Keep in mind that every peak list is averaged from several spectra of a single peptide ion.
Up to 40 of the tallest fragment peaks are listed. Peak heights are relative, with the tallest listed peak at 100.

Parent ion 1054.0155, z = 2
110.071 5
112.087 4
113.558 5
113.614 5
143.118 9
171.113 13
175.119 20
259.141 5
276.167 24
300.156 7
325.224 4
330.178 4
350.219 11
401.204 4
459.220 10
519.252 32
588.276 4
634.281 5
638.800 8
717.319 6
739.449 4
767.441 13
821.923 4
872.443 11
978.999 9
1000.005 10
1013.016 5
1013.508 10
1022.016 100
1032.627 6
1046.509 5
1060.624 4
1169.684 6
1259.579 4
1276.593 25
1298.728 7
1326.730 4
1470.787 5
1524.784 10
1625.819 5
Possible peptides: {"GLETPLRPPVHEM(ox)DNETR": "99%"}
Theoretical neutral mass: 2106.0164 Da
Share of listed intensity explained: 69%
Cleavages seen: 9 of 17
From protein: GTP cyclohydrolase 1 (folE, P0A6T5)
Position in protein: 19-36
Residues the ladder does not order: G1-L2, P5-R7, P8-V10, H11-M13, N15-E16
Annotation: y(1)+ 175.119, y(2)+ 276.167, y(4)+ 519.252, y(5)+ 634.281, b(2)+ 171.113, b(3)+ 300.156, b(4)+ 401.204, b(7)+ 767.441, b(10)+ 1060.624, y(2)-NH3+ 259.141, y(6)-CH4SO+ 717.319, y(11)-CH4SO+ 1276.593, b(14)-CH4SO+ 1524.784, a(2)+ 143.118, a(7)+ 739.449, a(10)+ 1032.627, precursor-CH4SO++ 1022.016, H immonium 110.071, R-NH3 immonium 112.087

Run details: Organism: Escherichia coli. Peptide fragmentation: HCD.